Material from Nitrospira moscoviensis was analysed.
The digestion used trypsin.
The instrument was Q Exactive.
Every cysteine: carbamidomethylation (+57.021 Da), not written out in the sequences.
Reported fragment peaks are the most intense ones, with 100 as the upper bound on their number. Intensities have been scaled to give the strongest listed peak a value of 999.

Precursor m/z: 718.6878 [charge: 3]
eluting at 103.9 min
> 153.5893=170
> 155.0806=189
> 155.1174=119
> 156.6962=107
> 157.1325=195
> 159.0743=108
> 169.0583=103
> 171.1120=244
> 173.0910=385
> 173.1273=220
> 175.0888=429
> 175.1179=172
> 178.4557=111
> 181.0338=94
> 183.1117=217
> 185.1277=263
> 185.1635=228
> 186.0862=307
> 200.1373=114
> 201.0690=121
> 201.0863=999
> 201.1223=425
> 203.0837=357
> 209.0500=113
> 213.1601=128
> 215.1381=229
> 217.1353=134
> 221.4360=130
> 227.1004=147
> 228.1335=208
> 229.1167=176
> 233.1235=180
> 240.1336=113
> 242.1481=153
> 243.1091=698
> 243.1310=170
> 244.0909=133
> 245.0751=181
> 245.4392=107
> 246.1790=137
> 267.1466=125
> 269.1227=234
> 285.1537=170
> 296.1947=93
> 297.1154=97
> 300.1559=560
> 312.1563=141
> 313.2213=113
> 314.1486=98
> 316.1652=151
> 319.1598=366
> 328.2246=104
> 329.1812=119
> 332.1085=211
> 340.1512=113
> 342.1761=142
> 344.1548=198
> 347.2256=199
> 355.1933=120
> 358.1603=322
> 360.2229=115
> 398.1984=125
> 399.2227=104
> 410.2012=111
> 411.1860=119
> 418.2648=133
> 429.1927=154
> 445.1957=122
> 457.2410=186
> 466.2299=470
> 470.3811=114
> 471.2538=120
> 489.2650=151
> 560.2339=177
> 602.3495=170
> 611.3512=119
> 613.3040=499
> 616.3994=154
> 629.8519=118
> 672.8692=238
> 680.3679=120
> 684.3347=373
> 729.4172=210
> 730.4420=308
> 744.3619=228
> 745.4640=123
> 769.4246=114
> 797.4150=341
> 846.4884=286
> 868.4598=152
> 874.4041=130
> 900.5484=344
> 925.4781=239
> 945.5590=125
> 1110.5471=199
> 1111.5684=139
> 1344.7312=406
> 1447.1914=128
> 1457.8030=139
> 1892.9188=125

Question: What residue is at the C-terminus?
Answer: K, lysine.

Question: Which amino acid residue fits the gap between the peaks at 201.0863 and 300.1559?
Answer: The interval measures 99.0696 and matches valine (V), residue mass 99.0684.

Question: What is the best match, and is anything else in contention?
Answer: AEVMSLQDAVANGALAFFGDK
Match probability: 99%
Other candidates: none

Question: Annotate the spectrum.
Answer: a2 173.0910, b2 201.0863, int(AVA) 242.1481, int(ANG) 243.1091, int(VAN) 285.1537, b3 300.1559, int(ANGA) 314.1486, y3 319.1598, int(SLQ) 329.1812, int(VANG) 342.1761, y4 466.2299, y5 613.3040, y6 684.3347, y7 797.4150, y8 868.4598, b8 874.4041, y9 925.4781, y11 1110.5471, b19 1892.9188
Likely also present: AMLEDIAILTGGQVISEDLGIKLENVK (4+), giving b2 203.0837, y2 246.1790, y3 360.2229, y4 489.2650, y5 602.3495, y6 730.4420, b7 744.3619, y8 900.5484, y12 1344.7312